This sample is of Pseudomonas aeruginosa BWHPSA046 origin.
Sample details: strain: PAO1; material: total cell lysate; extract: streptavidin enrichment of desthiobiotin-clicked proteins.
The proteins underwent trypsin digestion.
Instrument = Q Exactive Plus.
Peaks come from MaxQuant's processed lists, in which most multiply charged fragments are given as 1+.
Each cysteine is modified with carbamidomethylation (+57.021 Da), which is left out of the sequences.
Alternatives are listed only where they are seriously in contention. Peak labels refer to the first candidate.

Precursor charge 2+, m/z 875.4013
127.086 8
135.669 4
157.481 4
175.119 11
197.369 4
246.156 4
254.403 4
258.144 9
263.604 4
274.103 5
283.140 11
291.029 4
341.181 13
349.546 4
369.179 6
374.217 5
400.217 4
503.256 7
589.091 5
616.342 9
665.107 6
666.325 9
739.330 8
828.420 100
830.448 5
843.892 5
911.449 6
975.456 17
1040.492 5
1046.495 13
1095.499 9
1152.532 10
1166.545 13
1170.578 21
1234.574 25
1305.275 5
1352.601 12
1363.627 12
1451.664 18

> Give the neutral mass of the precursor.
M = (m/z − 1.00728) × 2 = 1748.788 Da.

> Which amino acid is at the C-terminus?
Arginine, i.e. R.

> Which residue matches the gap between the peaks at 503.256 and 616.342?
Measured gap 113.086 versus residue mass 113.084: a match to leucine or isoleucine (L/I).

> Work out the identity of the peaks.
175.119 y1 | 246.156 y2 | 374.217 y3 | 503.256 y4 | 616.342 y5 | 828.420 y7 | 975.456 y8 | 1046.495 y9 | 1234.574 y11 | 1363.627 y12 | 274.103 b3 | 1170.578 y11-CH4SO | 369.179 b4-H2O | 258.144 internal SGL

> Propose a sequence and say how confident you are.
ESGLESTAM[+15.9949]PDLEQAR 99%

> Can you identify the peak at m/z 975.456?
m/z 975.456 is due to y8, that is, the last 8 residues (MPDLEQAR), charge 1+.